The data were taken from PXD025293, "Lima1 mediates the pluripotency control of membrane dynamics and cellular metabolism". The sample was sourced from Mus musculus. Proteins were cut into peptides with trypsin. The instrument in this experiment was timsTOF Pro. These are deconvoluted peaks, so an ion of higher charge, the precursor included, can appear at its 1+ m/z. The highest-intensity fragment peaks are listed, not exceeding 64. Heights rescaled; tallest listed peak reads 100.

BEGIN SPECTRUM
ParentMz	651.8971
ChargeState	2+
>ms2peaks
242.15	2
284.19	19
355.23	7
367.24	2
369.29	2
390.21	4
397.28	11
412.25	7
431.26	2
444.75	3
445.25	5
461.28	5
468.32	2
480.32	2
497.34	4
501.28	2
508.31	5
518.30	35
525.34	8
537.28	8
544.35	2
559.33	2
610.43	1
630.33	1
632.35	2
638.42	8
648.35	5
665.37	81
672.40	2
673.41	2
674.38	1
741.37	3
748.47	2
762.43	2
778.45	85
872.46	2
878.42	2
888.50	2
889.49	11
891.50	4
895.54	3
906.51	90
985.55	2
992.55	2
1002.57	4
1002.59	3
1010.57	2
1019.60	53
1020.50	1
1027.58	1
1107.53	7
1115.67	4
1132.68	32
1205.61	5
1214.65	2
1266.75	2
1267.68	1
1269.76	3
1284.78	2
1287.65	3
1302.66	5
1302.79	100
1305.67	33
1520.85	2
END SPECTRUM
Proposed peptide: GILLQLFGGTRK
Estimated confidence: very high, 99%
Other candidates: n/a
Mods: none
Molecular formula: C60H103N17O15
Bonds covered: 7 of 11
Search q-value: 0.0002
Protein match: DNA replication licensing factor MCM4 (Mcm4, P49717)
Neutral mass: 1301.780 Da
Assigned peaks: 1302.79 precursor, 906.51 y8, 778.45 y7, 665.37 y6, 1019.60 y9, 518.30 y5, 1132.68 y10, 284.19 b3, 889.49 y8-NH3, 397.28 b4, 638.42 b6, 525.34 b5, 355.23 LLQ internal, 445.25 y8-NH3++, 648.35 y6-NH3, 461.28 y4, 508.31 b5-NH3, 497.34 a5, 1002.57 y9-NH3, 444.75 y8-H2O++, 501.28 y5-NH3, 369.29 a4, 242.15 LQ internal, 888.50 y8-H2O, 468.32 ILLQ internal, 610.43 a6